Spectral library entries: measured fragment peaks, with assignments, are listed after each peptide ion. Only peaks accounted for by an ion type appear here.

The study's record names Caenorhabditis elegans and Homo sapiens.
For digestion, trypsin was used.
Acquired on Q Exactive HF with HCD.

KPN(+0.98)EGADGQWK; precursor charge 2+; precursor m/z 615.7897
(1102.477, 0.14) = y10
(1005.429, 0.12) = y9
(898.391, 0.11) = b9
(518.271, 0.13) = y4
(342.132, 0.06) = int(PN(+0.98)E)
(333.192, 0.17) = y2
(323.171, 0.09) = b3-H2O
(258.109, 0.06) = int(EGA)
(226.155, 0.17) = b2
(159.091, 0.39) = W immonium
(147.112, 0.50) = y1
(130.086, 0.28) = y1-NH3
(129.102, 1.00) = y1-H2O
(101.107, 0.11) = a1
(101.071, 0.12) = Q immonium
Match confidence: 95%

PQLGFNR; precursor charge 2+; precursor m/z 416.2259
(734.394, 0.02) = y6
(717.369, 0.02) = y6-NH3
(606.334, 0.11) = y5
(493.250, 0.10) = y4
(476.224, 0.01) = y4-NH3
(339.201, 0.01) = b3
(289.160, 0.02) = y2
(272.134, 0.03) = y2-NH3
(242.149, 0.03) = int(QL)
(226.118, 0.21) = b2
(214.154, 0.02) = int(QL-CO)
(198.123, 0.08) = a2
(175.119, 0.23) = y1
(171.112, 0.05) = int(LG)
(158.092, 0.05) = y1-NH3
(143.118, 0.07) = int(LG-CO)
(120.081, 0.29) = F immonium
(112.087, 0.03) = R-NH3 immonium
(101.071, 0.03) = Q immonium
(87.055, 0.01) = N immonium
(86.096, 0.22) = L/I immonium
(84.044, 0.02) = Q-NH3 immonium
(70.065, 1.00) = P immonium
Match confidence: 95%

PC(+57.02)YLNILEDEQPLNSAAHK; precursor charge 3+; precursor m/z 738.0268
(1118.521, 0.10) = b9
(947.488, 0.22) = y9-H2O
(874.450, 0.09) = b7
(837.454, 1.00) = y8
(820.430, 0.07) = y8-NH3
(819.441, 0.09) = y8-H2O
(761.363, 0.75) = b6
(744.337, 0.16) = b6-NH3
(740.400, 0.13) = y7
(733.368, 0.10) = a6
(648.280, 0.49) = b5
(631.253, 0.18) = b5-NH3
(627.319, 0.26) = y6
(610.298, 0.06) = y6-NH3
(534.237, 0.19) = b4
(513.276, 0.12) = y5
(506.242, 0.06) = a4
(487.202, 0.07) = int(LEDE)
(426.245, 0.08) = y4
(421.150, 0.28) = b3
(391.194, 0.08) = int(YLN)
(374.119, 0.06) = int(EDE)
(373.133, 0.06) = int(DEQ)
(358.160, 0.12) = int(LED)
(356.109, 0.07) = int(EDE-H2O)
(355.206, 0.14) = y3
(355.123, 0.06) = int(DEQ-H2O)
(341.217, 0.06) = int(LNI)
(325.185, 0.08) = int(PLN)
(284.173, 0.17) = y2
(266.160, 0.11) = y2-H2O
(258.087, 0.23) = b2
(245.076, 0.27) = int(ED)
(243.134, 0.10) = int(LE)
(230.095, 0.09) = a2
(228.133, 0.11) = int(LN)
(227.065, 0.09) = int(ED-H2O)
(217.081, 0.11) = int(ED-CO)
(215.139, 0.08) = int(LE-CO)
(211.143, 0.14) = int(PL)
(209.103, 0.06) = int(AH)
(200.138, 0.07) = int(LN-CO)
(183.149, 0.24) = int(PL-CO)
Match confidence: 99%

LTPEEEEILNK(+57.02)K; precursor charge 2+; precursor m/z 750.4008
(1285.659, 0.41) = y10
(1188.627, 0.23) = y9
(1059.567, 0.48) = y8
(1042.530, 0.09) = y8-NH3
(1041.550, 0.09) = y8-H2O
(930.518, 0.31) = y7
(801.485, 0.30) = y6
(693.860, 0.12) = y11(2+)
(672.435, 0.33) = y5
(643.334, 0.84) = y10(2+)
(634.827, 0.10) = y10-NH3(2+)
(614.226, 0.38) = int(PEEEE)
(586.301, 0.19) = y9-NH3(2+)
(559.358, 0.45) = y4
(485.184, 0.17) = int(PEEE)
(446.270, 0.41) = y3
(356.145, 0.48) = int(PEE)
(332.228, 0.33) = y2
(259.091, 0.14) = int(EE)
(241.081, 0.13) = int(EE-H2O)
(227.102, 1.00) = int(PE)
(215.139, 0.57) = b2
(209.092, 0.09) = int(PE-H2O)
(199.107, 0.72) = int(TP)
(187.144, 0.88) = a2
(171.112, 0.10) = int(TP-CO)
(147.112, 0.40) = y1
(130.086, 0.24) = y1-NH3
(129.102, 0.37) = y1-H2O
Match confidence: 90%